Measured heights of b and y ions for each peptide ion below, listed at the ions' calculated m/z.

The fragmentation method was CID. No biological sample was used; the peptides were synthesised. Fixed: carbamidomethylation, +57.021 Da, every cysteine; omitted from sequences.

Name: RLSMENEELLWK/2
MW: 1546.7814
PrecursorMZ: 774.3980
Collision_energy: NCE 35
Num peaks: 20
270.19 2 b2
333.19 22 y2
446.28 8 y3
488.26 2 b4
495.22 3 b8(2+)
551.76 4 b9(2+)
559.36 11 y4
608.31 1 b10(2+)
617.31 7 b5
688.40 6 y5
701.35 15 b11(2+)
731.35 4 b6
860.39 12 b7
931.49 5 y7
989.44 37 b8
1102.52 38 b9
1215.60 100 b10
1278.60 1 y10
1391.69 2 y11
1401.68 25 b11

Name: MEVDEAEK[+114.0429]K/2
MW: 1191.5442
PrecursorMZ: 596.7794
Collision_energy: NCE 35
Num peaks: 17
261.09 63 b2
360.16 17 b3
389.25 36 y2
417.20 1 y6(2+)
466.74 25 y7(2+)
475.19 17 b4
518.29 23 y3
531.26 10 y8(2+)
589.33 31 y4
604.23 2 b5
675.27 8 b6
718.37 32 y5
804.31 11 b7
833.40 75 y6
932.47 100 y7
1046.45 13 b8
1061.51 8 y8

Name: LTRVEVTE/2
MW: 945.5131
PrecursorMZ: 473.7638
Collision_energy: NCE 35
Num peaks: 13
148.06 26 y1
215.14 3 b2
249.11 67 y2
348.18 12 y3
349.71 3 b6(2+)
371.24 9 b3
400.24 30 b7(2+)
576.29 3 y5
599.35 23 b5
698.42 100 b6
732.39 7 y6
799.47 87 b7
833.44 1 y7

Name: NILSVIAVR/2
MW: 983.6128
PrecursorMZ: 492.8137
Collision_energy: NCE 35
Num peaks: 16
175.12 2 y1
228.13 31 b2
274.19 4 y2
341.22 28 b3
345.22 10 y3
379.25 3 y7(2+)
428.25 16 b4
435.79 3 y8(2+)
458.31 50 y4
527.32 21 b5
557.38 27 y5
640.40 6 b6
644.41 61 y6
711.44 2 b7
757.49 100 y7
810.51 3 b8

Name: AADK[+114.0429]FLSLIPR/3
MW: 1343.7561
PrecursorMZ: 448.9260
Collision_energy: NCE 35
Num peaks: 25
143.08 5 b2
175.12 2 y1
249.67 6 y4(2+)
258.11 5 b3
272.17 56 y2
293.19 38 y5(2+)
324.16 4 b5(2+)
349.73 10 y6(2+)
380.70 94 b6(2+)
385.26 84 y3
423.27 2 y7(2+)
424.22 29 b7(2+)
480.76 42 b8(2+)
498.34 37 y4
500.25 7 b4
537.30 36 b9(2+)
544.33 4 y8(2+)
585.37 100 y5
601.85 33 y9(2+)
637.37 4 y10(2+)
647.31 17 b5
698.46 3 y6
760.40 25 b6
847.43 7 b7
960.51 5 b8

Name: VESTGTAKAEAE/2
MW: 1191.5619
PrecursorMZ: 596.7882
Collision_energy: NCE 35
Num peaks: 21
219.10 19 y2
229.12 30 b2
316.15 9 b3
417.20 5 b4
419.18 5 y4
474.22 35 b5
482.73 14 y10(2+)
487.74 12 b10(2+)
523.26 40 b11(2+)
547.27 42 y5
575.27 21 b6
618.31 23 y6
646.30 7 b7
719.36 23 y7
774.40 9 b8
776.38 47 y8
845.44 9 b9
877.43 23 y9
964.46 100 y10
974.48 56 b10
1045.52 40 b11

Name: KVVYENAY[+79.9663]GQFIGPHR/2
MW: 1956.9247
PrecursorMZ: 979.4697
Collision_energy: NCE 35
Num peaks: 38
312.18 3 y2
327.24 5 b3
409.23 14 y3
456.25 2 y8(2+)
466.25 100 y4
490.30 9 b4
577.76 4 y9(2+)
579.34 37 y5
616.77 2 b10(2+)
619.34 24 b5
670.30 7 y11(2+)
690.31 1 b11(2+)
726.40 57 y6
733.39 12 b6
734.82 5 y12(2+)
746.85 1 b12(2+)
804.43 14 b7
816.35 40 y13(2+)
823.88 2 b14(2+)
854.46 13 y7
865.89 56 y14(2+)
892.41 4 b15(2+)
911.48 70 y8
915.42 37 y15(2+)
1047.45 22 b8
1104.48 8 b9
1154.51 40 y9
1225.55 41 y10
1232.53 19 b10
1339.59 59 y11
1379.60 18 b11
1468.64 13 y12
1492.69 59 b12
1549.71 11 b13
1631.70 39 y13
1730.77 3 y14
1783.82 13 b15
1829.84 1 y15

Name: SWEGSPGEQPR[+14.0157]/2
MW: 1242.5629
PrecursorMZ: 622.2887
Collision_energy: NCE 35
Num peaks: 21
189.13 4 y1
274.12 8 b2
286.19 8 y2
349.19 3 y6(2+)
403.16 5 b3
414.25 3 y3
460.18 3 b4
485.73 4 y9(2+)
543.29 10 y4
547.21 15 b5
578.77 100 y10(2+)
600.31 84 y5
644.27 2 b6
697.36 36 y6
701.29 1 b7
784.39 6 y7
830.33 3 b8
841.42 15 y8
958.39 5 b9
970.46 9 y9
1055.44 4 b10

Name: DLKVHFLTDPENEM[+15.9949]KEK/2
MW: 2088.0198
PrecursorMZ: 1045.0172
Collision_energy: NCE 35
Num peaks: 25
456.28 5 b4
551.29 2 y4
593.34 7 b5
740.41 8 b6
794.37 4 y6
817.38 4 y13(2+)
853.49 12 b7
866.91 6 y14(2+)
907.44 4 b15(2+)
923.41 1 y7
930.96 8 y15(2+)
954.54 15 b8
971.96 13 b16(2+)
987.50 28 y16(2+)
1020.47 100 y8
1069.57 86 b9
1135.49 6 y9
1236.54 10 y10
1295.66 5 b11
1349.63 10 y11
1409.71 2 b12
1496.69 10 y12
1538.75 4 b13
1633.75 11 y13
1732.82 2 y14

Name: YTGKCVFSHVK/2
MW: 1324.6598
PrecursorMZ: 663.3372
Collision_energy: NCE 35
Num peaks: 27
246.18 7 y2
265.12 6 b2
305.64 1 b5(2+)
309.17 1 y5(2+)
355.17 4 b6(2+)
383.24 23 y3
428.70 3 b7(2+)
438.72 11 y7(2+)
450.23 13 b4
470.27 25 y4
502.77 14 y8(2+)
531.28 52 y9(2+)
540.75 28 b9(2+)
581.81 54 y10(2+)
590.28 69 b10(2+)
610.27 17 b5
617.34 52 y5
709.33 20 b6
716.41 30 y6
856.40 17 b7
876.44 100 y7
943.43 8 b8
1004.53 7 y8
1061.56 32 y9
1080.49 21 b9
1162.60 3 y10
1179.56 21 b10

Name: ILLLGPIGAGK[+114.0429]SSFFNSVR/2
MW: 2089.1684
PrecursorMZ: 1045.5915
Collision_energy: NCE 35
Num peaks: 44
340.26 9 b3
361.22 4 y3
453.34 3 b4
475.26 9 y4
510.36 5 b5
607.42 12 b6
621.81 1 y10(2+)
622.33 20 y5
657.33 1 y11(2+)
685.84 11 y12(2+)
720.50 11 b7
734.93 2 b14(2+)
742.39 3 y13(2+)
769.40 15 y6
777.52 4 b8
790.91 61 y14(2+)
808.46 4 b15(2+)
819.42 100 y15(2+)
848.56 10 b9
856.43 25 y7
865.49 1 b16(2+)
875.97 77 y16(2+)
905.58 3 b10
909.00 2 b17(2+)
932.51 67 y17(2+)
943.46 54 y8
958.54 2 b18(2+)
989.05 18 y18(2+)
1147.72 13 b11
1185.60 12 y9
1234.75 6 b12
1242.62 70 y10
1313.66 27 y11
1321.78 4 b13
1370.68 92 y12
1468.85 4 b14
1483.77 5 y13
1580.82 45 y14
1615.92 5 b15
1637.84 56 y15
1729.96 4 b16
1750.92 8 y16
1864.01 2 y17
1916.06 6 b18

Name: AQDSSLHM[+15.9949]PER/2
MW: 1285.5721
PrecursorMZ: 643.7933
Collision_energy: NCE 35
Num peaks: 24
200.10 6 b2
304.16 2 y2
315.13 11 b3
343.16 6 y5(2+)
399.70 3 y6(2+)
401.21 100 y3
402.16 18 b4
443.22 2 y7(2+)
443.69 2 b8(2+)
486.73 51 y8(2+)
489.19 2 b5
544.25 54 y9(2+)
548.25 59 y4
556.74 2 b10(2+)
602.28 10 b6
608.27 9 y10(2+)
685.31 66 y5
739.34 51 b7
798.39 23 y6
885.42 16 y7
886.37 61 b8
972.46 19 y8
1087.48 32 y9
1112.47 11 b10

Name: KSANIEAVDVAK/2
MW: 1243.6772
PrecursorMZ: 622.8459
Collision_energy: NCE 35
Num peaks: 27
216.13 2 b2
218.15 11 y2
287.17 2 b3
301.68 2 y6(2+)
317.22 25 y3
357.69 3 b7(2+)
366.20 2 y7(2+)
401.21 33 b4
407.23 1 b8(2+)
432.25 43 y4
464.74 5 b9(2+)
479.76 4 y9(2+)
514.30 57 b5
515.28 9 y10(2+)
531.31 22 y5
549.79 6 b11(2+)
558.80 6 y11(2+)
602.35 49 y6
643.34 18 b6
714.38 18 b7
731.39 100 y7
813.45 30 b8
844.48 93 y8
928.47 27 b9
1027.54 23 b10
1098.58 21 b11
1116.59 2 y11